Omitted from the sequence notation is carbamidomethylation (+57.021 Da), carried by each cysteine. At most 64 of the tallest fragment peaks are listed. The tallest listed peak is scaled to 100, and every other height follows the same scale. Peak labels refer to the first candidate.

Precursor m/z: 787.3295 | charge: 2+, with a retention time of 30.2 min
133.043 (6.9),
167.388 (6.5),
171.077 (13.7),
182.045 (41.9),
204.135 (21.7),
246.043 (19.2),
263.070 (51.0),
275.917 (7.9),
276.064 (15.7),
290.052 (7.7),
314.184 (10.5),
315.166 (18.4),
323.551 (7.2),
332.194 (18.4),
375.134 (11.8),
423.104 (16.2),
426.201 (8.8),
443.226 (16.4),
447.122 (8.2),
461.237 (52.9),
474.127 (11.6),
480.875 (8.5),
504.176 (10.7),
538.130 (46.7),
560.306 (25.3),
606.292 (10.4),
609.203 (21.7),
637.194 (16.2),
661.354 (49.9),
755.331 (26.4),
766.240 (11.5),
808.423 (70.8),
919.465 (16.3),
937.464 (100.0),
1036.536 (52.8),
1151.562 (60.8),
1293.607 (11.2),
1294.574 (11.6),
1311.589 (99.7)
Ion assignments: 133.043 imm C(cam), 204.135 y2+, 263.070 b2+, 276.064 internal CD, 314.184 y3-H2O+, 315.166 y3-NH3+, 332.194 y3+, 375.134 internal CDV, 423.104 b3+, 443.226 y4-H2O+, 461.237 y4+, 474.127 b4-CH4SO+, 504.176 internal CDVE, 538.130 b4+, 560.306 y5+, 609.203 a5+, 637.194 b5+, 661.354 y6+, 755.331 prec-CH4SO++, 766.240 b6+, 808.423 y7+, 937.464 y8+, 1036.536 y9+, 1151.562 y10+, 1294.574 y11-NH3+, 1311.589 y11+
Call: DM(ox)CDVEFTVEQGK
Estimated confidence: almost certain, 99%
Molecular formula: C64H100N16O26S2; Precursor mass error: +0.5 ppm; Share of listed intensity explained: 84%; Bond coverage: 10 of 12; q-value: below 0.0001; Taxon: Ferrimicrobium acidiphilum; Precursor neutral mass: 1572.644 Da; Residues whose order the peaks leave open: D1-M2, G12-K13

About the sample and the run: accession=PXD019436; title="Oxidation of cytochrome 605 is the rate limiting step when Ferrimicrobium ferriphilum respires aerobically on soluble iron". Sample from Ferrimicrobium acidiphilum DSM 19497. Conditions of this sample: strain: DSM 19497; material: cells. Proteolytic enzyme: trypsin. These are HCD spectra acquired on Orbitrap Fusion.